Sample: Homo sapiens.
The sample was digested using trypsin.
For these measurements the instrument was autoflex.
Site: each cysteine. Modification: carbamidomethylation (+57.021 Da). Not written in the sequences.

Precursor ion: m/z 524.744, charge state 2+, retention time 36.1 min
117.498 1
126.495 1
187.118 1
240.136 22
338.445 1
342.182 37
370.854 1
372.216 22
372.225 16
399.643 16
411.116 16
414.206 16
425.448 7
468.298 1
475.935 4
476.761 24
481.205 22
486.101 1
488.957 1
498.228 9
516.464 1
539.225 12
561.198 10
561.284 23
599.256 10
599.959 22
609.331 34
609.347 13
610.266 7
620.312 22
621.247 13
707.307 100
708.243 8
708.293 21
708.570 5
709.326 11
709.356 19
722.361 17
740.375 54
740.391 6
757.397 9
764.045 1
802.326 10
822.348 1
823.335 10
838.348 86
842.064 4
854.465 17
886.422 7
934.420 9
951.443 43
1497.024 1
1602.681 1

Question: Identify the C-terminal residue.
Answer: Lysine, symbol K.

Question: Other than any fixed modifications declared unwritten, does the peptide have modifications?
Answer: Yes, the peptide bears phosphorylation on S6.

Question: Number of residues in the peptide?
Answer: The peptide is 9 residues long.

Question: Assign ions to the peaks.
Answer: 372.225 = y3 +PQK, 539.225 = y4 +S[Phospho], 610.266 = y5 +A, 707.307 = y6 +P, 838.348 = y7 +M, 951.443 = y8 +I, 342.182 = b3 +PIM, 609.331 = y6-H3PO4, 740.375 = y7-H3PO4, 934.420 = y8-NH3

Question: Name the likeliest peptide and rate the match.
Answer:
  PIMPAS[Phospho]PQK | 99%

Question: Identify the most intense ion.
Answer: At m/z 707.307 the ion is y6, which denotes the last 6 residues (PASPQK), charge 1+.

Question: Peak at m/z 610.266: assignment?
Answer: m/z 610.266 corresponds to y5, i.e. the last 5 residues (ASPQK), charge 1+.

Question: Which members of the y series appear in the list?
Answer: y3, y4, y5, y6, y7 and y8.